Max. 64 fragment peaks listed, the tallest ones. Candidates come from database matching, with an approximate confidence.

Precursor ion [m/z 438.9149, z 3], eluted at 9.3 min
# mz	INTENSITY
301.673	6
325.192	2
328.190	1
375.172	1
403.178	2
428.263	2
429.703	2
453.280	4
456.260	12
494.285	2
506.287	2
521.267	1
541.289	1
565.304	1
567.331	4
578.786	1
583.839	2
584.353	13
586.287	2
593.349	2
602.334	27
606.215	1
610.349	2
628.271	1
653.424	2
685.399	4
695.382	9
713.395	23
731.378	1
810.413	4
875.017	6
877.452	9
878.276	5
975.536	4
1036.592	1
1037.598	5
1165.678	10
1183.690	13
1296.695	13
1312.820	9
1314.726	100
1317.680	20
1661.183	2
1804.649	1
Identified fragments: 301.673 [y5^2], 325.192 [internal PIN], 375.172 [y3-NH3], 428.263 [a4], 453.280 [internal PINK], 456.260 [b4], 521.267 [y9-H2O^2], 567.331 [b5-NH3], 584.353 [b5], 602.334 [y5], 685.399 [a6], 695.382 [b6-H2O], 713.395 [b6], 731.378 [y6], 1037.598 [b9], 1165.678 [b10], 1314.726 [parent]
Peptide: RVAEKEPINKM
Match probability: 99%
Molecular formula: C56H99N17O17S; Calculated mass: 1313.7126 Da; Share of listed intensity explained: 67%; Bond coverage: 5 of 10; Source protein: Active breakpoint cluster region-related protein (ABR, Q12979); Organism: Homo sapiens; Measured neutral mass: 1313.723 Da

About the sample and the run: Taxonomy: Homo sapiens. Conditions of this sample: material: pancreatic islets; clinical group: non-diabetic donor; treatment: none (untreated); extract: HLA class I-bound peptides (W6/32 immunoprecipitation). Undigested sample; no protease applied. Which instrument? timsTOF SCP.